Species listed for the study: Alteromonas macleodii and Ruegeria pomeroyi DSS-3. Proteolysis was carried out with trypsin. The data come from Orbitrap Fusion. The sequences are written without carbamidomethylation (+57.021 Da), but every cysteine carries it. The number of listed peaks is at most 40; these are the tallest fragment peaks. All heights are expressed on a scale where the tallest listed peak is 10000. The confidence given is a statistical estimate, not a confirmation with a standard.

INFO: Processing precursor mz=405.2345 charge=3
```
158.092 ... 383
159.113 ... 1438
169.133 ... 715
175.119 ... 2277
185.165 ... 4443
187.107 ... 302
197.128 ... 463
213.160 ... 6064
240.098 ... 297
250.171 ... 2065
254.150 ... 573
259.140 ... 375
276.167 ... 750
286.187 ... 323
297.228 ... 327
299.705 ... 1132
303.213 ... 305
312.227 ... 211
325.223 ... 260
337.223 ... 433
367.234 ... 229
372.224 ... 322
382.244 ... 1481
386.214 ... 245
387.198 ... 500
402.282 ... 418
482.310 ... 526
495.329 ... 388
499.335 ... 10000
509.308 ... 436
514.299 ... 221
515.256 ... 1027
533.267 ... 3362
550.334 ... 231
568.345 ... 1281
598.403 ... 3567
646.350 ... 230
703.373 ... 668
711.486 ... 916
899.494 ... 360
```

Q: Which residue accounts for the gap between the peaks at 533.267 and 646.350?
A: The spacing comes out at 113.083. That corresponds to leucine or isoleucine (L/I), residue mass 113.084.

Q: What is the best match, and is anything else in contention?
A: SVKPVGIEQTR
Confidence: 0.99

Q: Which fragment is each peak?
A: y1-NH3 (158.092); a2 (159.113); y1 (175.119); b2 (187.107); int(PVG) (254.150); y2-NH3 (259.140); y2 (276.167); int(VKP) (325.223); int(PVGI) (367.234); int(KPVG) (382.244); y3-H2O (386.214); y3-NH3 (387.198); y9^2+ (514.299); y4-H2O (515.256); y4 (533.267); b6-H2O (550.334); b6 (568.345); y5 (646.350); y6 (703.373); y8 (899.494)
Another precursor seems to contribute: VLVPVKR, 2+, precursor 405.78. Ions: b2 (213.160); y2 (303.213); b3 (312.227); y3 (402.282); y4 (499.335); y5 (598.403); y6 (711.486)